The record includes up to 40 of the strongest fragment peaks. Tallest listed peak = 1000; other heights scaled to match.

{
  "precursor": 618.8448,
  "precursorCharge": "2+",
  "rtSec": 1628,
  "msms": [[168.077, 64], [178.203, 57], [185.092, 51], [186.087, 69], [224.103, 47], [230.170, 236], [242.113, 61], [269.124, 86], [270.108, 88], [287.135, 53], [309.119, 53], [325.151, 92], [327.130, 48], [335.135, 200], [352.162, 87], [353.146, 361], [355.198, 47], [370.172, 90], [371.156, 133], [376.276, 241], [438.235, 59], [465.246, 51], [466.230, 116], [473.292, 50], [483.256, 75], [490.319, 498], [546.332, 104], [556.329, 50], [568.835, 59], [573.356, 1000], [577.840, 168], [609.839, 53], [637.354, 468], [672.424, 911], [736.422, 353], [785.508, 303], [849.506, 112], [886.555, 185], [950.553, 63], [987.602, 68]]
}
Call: QGTTLVM[Oxidation]NK[TMT6plex] (99%)
Mods: oxidation on M7 and a TMT 6/10/11-plex tag on K9 | Calculated mass: 1235.6747 Da | Mass error: +0.3 ppm | Bonds covered: 7 of 8 | Neutral mass: 1235.675 Da | Order taken from the database: Q1-G2
Fragment annotation:
168.077: b2-H2O+
186.087: b2+
230.170: tag ion
269.124: b3-H2O+
270.108: b3-NH3+
287.135: b3+
370.172: b4-H2O+
371.156: b4-NH3+
376.276: y1+
473.292: y2-NH3+
483.256: b5-H2O+
490.319: y2+
573.356: y3-CH4SO+
609.839: precursor-H2O++
637.354: y3+
672.424: y4-CH4SO+
736.422: y4+
785.508: y5-CH4SO+
849.506: y5+
886.555: y6-CH4SO+
950.553: y6+
987.602: y7-CH4SO+

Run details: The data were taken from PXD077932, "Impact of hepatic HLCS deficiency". Sample origin: Mus musculus. Conditions of this sample: run type: fraction series; material: liver; genotype: Hlcs floxed; time: 24 h fasted; tmt mix: eGFP-injected control and iCre-injected Hlcs liver knockout; fraction: 23. Digestion enzyme: trypsin. Note that the data were acquired on Orbitrap Fusion Lumos with HCD fragmentation.